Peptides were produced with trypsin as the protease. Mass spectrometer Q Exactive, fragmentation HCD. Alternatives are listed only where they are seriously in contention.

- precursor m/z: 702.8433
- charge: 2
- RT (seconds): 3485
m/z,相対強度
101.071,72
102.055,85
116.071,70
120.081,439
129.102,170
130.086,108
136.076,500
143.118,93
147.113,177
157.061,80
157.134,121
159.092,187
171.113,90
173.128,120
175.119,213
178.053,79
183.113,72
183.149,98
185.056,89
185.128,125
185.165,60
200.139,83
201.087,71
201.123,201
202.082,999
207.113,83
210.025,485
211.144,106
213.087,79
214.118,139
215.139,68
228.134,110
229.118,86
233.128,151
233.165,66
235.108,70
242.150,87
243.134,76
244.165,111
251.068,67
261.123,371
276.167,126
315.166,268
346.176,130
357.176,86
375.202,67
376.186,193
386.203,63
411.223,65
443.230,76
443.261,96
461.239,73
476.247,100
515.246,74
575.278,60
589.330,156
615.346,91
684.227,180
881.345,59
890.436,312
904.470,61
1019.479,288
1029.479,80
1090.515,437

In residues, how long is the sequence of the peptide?
12 residues long.

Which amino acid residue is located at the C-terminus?
Arginine, i.e. R.

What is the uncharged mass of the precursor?
1403.672 Da, found by subtracting 1.00728 from the m/z and multiplying the difference by 2.

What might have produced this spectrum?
{"SNIAEWDIAETR": "99%"}

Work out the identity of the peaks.
175.119 -> y1; 276.167 -> y2; 476.247 -> y4; 589.330 -> y5; 890.436 -> y7; 1019.479 -> y8; 1090.515 -> y9; 202.082 -> b2; 315.166 -> b3; 386.203 -> b4; 515.246 -> b5; 185.056 -> b2-NH3; 102.055 -> imm(E); 159.092 -> imm(W)

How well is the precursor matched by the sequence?
m/z calculated: 702.8413. Resulting error: +2.8 ppm.